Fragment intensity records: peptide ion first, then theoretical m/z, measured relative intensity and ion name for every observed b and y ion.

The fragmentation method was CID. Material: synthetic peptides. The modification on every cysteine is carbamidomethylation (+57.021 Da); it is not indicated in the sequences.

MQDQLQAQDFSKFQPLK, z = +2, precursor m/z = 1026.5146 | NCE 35
357.250	470	y3
375.133	40	b3
485.308	120	y4
503.192	80	b4
555.303	10	y9 2+
616.276	180	b5
632.377	180	y5
654.851	20	y11 2+
710.830	20	b12 2+
718.880	20	y12 2+
744.334	100	b6
760.472	180	y6
775.422	70	y13 2+
815.372	120	b7
839.452	549	y14 2+
847.504	300	y7
848.393	180	b14 2+
896.965	569	y15 2+
943.430	120	b8
953.462	160	b16 2+
960.994	20	y16 2+
994.572	749	y8
1058.457	180	b9
1109.599	430	y9
1205.526	70	b10
1237.658	380	y10
1292.558	60	b11
1308.695	999	y11
1420.653	260	b12
1436.753	420	y12
1549.837	290	y13
1567.721	160	b13
1677.896	30	y14
1695.780	739	b14
1792.923	50	y15

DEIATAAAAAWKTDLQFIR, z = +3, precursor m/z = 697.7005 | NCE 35
245.077	90	b2
288.203	10	y2
358.161	80	b3
429.198	50	b4
435.271	20	y3
510.795	50	y8 2+
530.246	30	b5
600.306	30	b12 2+
601.283	100	b6
603.835	40	y9 2+
639.354	50	y10 2+
650.830	40	b13 2+
672.320	40	b7
674.872	80	y11 2+
676.414	50	y5
708.344	10	b14 2+
710.391	100	y12 2+
743.357	20	b8
745.909	100	y13 2+
764.886	20	b15 2+
781.428	220	y14 2+
791.441	40	y6
814.394	20	b9
828.915	20	b16 2+
831.952	549	y15 2+
867.470	999	y16 2+
885.431	20	b10
892.489	60	y7
902.449	40	b17 2+
924.012	689	y17 2+
958.991	20	b18 2+
1071.510	20	b11

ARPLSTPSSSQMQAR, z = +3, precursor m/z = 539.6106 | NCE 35
175.119	54	y1
228.146	54	b2
246.156	135	y2
313.685	27	b6 2+
317.160	27	y5 2+
360.677	81	y6 2+
362.211	54	b7 2+
374.215	216	y3
404.193	108	y7 2+
405.727	189	b8 2+
438.282	81	b4
447.709	54	y8 2+
449.243	162	b9 2+
492.759	216	b10 2+
496.235	999	y9 2+
505.255	567	y4
525.314	297	b5
546.759	27	y10 2+
556.788	459	b11 2+
622.309	513	b12 2+
626.362	702	b6
633.314	216	y5
646.817	27	y12 2+
686.338	405	b13 2+
695.343	162	y13 2+
720.346	243	y6
721.856	270	b14 2+
723.415	108	b7
807.378	135	y7
810.447	108	b8
894.410	54	y8
897.479	54	b9

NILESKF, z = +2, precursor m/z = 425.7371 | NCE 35
166.086	150	y1
228.134	370	b2
294.181	10	y2
341.218	100	b3
343.198	70	b6 2+
368.716	10	y6 2+
381.213	60	y3
470.261	40	b4
510.256	150	y4
557.293	20	b5
623.340	999	y5
685.388	220	b6

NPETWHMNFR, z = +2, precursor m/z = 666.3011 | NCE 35
212.103	100	b2
322.187	87	y2
341.146	87	b3
352.668	37	y5 2+
436.230	225	y3
442.193	137	b4
445.708	37	y6 2+
448.690	12	b7 2+
496.232	125	y7 2+
505.711	25	b8 2+
560.753	549	y8 2+
567.271	549	y4
579.245	50	b9 2+
609.280	999	y9 2+
628.273	150	b5
704.330	674	y5
765.331	187	b6
890.409	624	y6
896.372	125	b7
991.457	899	y7
1010.415	62	b8
1120.499	87	y8
1157.483	75	b9

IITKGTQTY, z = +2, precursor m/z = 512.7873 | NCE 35
182.081	220	y1
227.175	270	b2
283.129	160	y2
328.223	30	b3
399.703	30	y7 2+
411.187	30	y3
422.250	230	b8 2+
456.318	50	b4
569.257	40	y5
614.387	50	b6
697.352	40	y6
742.446	180	b7
798.399	999	y7
843.493	340	b8
911.483	20	y8

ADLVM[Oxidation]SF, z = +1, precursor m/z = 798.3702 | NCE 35
253.118	20	y2
300.155	30	b3
399.224	130	b4
400.154	789	y3
499.222	130	y4
546.259	999	b5
612.306	150	y5
633.291	819	b6
727.333	20	y6

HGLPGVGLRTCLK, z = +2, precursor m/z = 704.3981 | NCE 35
308.172	290	b3
309.672	40	b7 2+
420.228	20	y3
424.245	20	y7 2+
444.264	20	b9 2+
462.246	20	b5
502.289	20	y9 2+
521.275	60	y4
550.816	140	y10 2+
561.314	70	b6
574.803	80	b11 2+
607.358	210	y11 2+
618.336	40	b7
631.345	220	b12 2+
635.869	230	y12 2+
677.376	110	y5
731.420	20	b8
790.460	20	y6
847.482	110	y7
887.521	30	b9
946.550	30	y8
988.569	10	b10
1003.572	30	y9
1100.625	999	y10
1148.599	10	b11
1213.708	70	y11
1261.683	40	b12
1270.730	50	y12

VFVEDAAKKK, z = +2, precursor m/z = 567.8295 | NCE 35
247.144	500	b2
273.192	19	y5 2+
275.208	111	y2
330.706	37	y6 2+
346.213	111	b3
395.227	19	y7 2+
403.303	55	y3
444.761	888	y8 2+
474.340	111	y4
475.255	166	b4
494.777	55	b9 2+
518.295	777	y9 2+
545.377	629	y5
590.282	130	b5
660.404	333	y6
661.319	148	b6
732.356	166	b7
789.446	647	y7
860.451	74	b8
888.515	999	y8
988.546	592	b9
1035.583	37	y9

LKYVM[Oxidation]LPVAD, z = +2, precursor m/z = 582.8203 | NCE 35
205.082	130	y2
242.186	70	b2
304.150	20	y3
382.722	20	b6 2+
401.203	659	y4
405.250	20	b3
431.249	40	b7 2+
480.783	110	b8 2+
504.318	240	b4
514.287	310	y5
516.302	999	b9 2+
526.278	40	y9 2+
651.353	270	b5
661.323	150	y6
760.391	30	y7
764.438	919	b6
861.490	50	b7
923.454	200	y8
960.559	599	b8
1031.596	80	b9

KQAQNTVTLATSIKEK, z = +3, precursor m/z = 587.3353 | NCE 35
257.161	10	b2
276.155	40	y2
302.687	10	y5 2+
328.198	40	b3
336.177	110	b6 2+
353.211	60	y6 2+
385.711	40	b7 2+
388.729	80	y7 2+
404.250	70	y3
436.235	200	b8 2+
445.271	100	y8 2+
456.257	40	b4
492.777	40	b9 2+
495.795	260	y9 2+
517.334	100	y4
528.296	90	b10 2+
545.329	50	y10 2+
570.299	170	b5
578.820	90	b11 2+
604.366	280	y5
622.336	10	b12 2+
652.875	140	y12 2+
671.347	160	b6
705.414	619	y6
716.904	30	y13 2+
742.925	10	b14 2+
752.422	450	y14 2+
770.416	230	b7
776.451	609	y7
807.446	579	b15 2+
816.452	999	y15 2+
871.463	210	b8
889.535	200	y8
984.547	60	b9
990.583	390	y9
1055.584	40	b10
1089.651	30	y10

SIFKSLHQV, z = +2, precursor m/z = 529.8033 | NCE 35
201.123	110	b2
246.145	150	y2
338.705	20	b6 2+
348.192	70	b3
356.211	20	y6 2+
383.204	140	y3
407.235	100	b7 2+
429.745	649	y7 2+
471.264	999	b8 2+
476.287	30	b4
486.287	30	y8 2+
496.288	40	y4
563.319	20	b5
583.320	280	y5
676.403	70	b6
711.415	180	y6
813.462	490	b7
858.483	370	y7

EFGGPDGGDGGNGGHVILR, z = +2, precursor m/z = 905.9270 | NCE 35
288.203	113	y2
391.161	38	b4
401.287	452	y3
488.214	132	b5
490.275	75	y10 2+
500.355	151	y4
547.789	75	y11 2+
576.299	38	y12 2+
603.241	94	b6
604.810	264	y13 2+
637.414	113	y5
660.262	38	b7
662.324	132	y14 2+
694.436	94	y6
705.787	19	b16 2+
710.850	170	y15 2+
717.284	57	b8
739.361	264	y16 2+
751.457	264	y7
767.871	471	y17 2+
832.311	283	b9
841.406	358	y18 2+
865.500	132	y8
889.332	132	b10
922.522	132	y9
946.354	19	b11
979.543	999	y10
1060.397	57	b12
1094.570	283	y11
1117.418	19	b13
1151.592	132	y12
1208.613	490	y13
1311.499	75	b15
1323.640	38	y14
1410.567	94	b16
1420.693	57	y15
1523.651	94	b17
1534.736	19	y17
1636.735	75	b18